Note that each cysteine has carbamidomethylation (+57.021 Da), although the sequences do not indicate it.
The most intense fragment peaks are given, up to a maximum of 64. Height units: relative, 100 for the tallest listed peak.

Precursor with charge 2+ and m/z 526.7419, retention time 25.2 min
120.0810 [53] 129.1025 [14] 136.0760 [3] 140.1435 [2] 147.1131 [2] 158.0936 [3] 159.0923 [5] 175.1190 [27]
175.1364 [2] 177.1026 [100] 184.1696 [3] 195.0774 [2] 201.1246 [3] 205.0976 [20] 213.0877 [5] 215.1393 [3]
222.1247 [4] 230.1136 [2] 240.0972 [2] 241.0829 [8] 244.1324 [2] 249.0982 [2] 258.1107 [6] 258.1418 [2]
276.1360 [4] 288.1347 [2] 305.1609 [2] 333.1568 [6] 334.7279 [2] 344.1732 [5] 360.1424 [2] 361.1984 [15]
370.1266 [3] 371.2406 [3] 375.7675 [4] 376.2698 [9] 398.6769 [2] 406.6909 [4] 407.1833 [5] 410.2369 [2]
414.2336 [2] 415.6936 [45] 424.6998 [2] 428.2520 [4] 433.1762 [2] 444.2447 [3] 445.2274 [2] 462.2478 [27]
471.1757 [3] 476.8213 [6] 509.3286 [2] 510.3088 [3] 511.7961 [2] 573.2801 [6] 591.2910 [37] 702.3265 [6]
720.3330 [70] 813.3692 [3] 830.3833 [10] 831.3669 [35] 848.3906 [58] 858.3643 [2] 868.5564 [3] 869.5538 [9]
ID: GFQEETWR (prob. 99%)
Modifications: none
Formula: C47H65N13O15
Intensity explained: 80%
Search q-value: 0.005
Precursor neutral mass: 1051.469 Da
Termini: one end was not made by the enzyme
Matched peaks:
120.0810 [53] [immonium F] 129.1025 [14] [?] 136.0760 [3] [?] 140.1435 [2] [?] 147.1131 [2] [?] 158.0936 [3] [y1-NH3] 159.0923 [5] [immonium W] 175.1190 [27] [y1]
175.1364 [2] [?] 177.1026 [100] [a2] 184.1696 [3] [?] 195.0774 [2] [?] 201.1246 [3] [?] 205.0976 [20] [b2] 213.0877 [5] [?] 215.1393 [3] [?]
222.1247 [4] [?] 230.1136 [2] [int(QE-CO)] 240.0972 [2] [int(QE-H2O)] 241.0829 [8] [?] 244.1324 [2] [?] 249.0982 [2] [?] 258.1107 [6] [int(QE)] 258.1418 [2] [?]
276.1360 [4] [int(FQ)] 288.1347 [2] [int(TW)] 305.1609 [2] [a3] 333.1568 [6] [b3] 334.7279 [2] [?] 344.1732 [5] [y2-NH3] 360.1424 [2] [int(EET)] 361.1984 [15] [y2]
370.1266 [3] [?] 371.2406 [3] [?] 375.7675 [4] [?] 376.2698 [9] [?] 398.6769 [2] [?] 406.6909 [4] [?] 407.1833 [5] [?] 410.2369 [2] [?]
414.2336 [2] [?] 415.6936 [45] [y6-H2O 2+] 424.6998 [2] [y6 2+] 428.2520 [4] [?] 433.1762 [2] [?] 444.2447 [3] [?] 445.2274 [2] [?] 462.2478 [27] [y3]
471.1757 [3] [?] 476.8213 [6] [?] 509.3286 [2] [?] 510.3088 [3] [?] 511.7961 [2] [?] 573.2801 [6] [y4-H2O] 591.2910 [37] [y4] 702.3265 [6] [y5-H2O]
720.3330 [70] [y5] 813.3692 [3] [?] 830.3833 [10] [y6-H2O] 831.3669 [35] [y6-NH3] 848.3906 [58] [y6] 858.3643 [2] [?] 868.5564 [3] [?] 869.5538 [9] [?]

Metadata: The sample was sourced from Homo sapiens. Experimental condition: strain: HEK293A; material: cell lysate immunoprecipitate; extract: S-protein agarose pull-down, SDS-PAGE gel slices, trypsin digest. Proteins were subjected to digestion with trypsin. Fragmentation was carried out by HCD, with LTQ Orbitrap Elite as the instrument.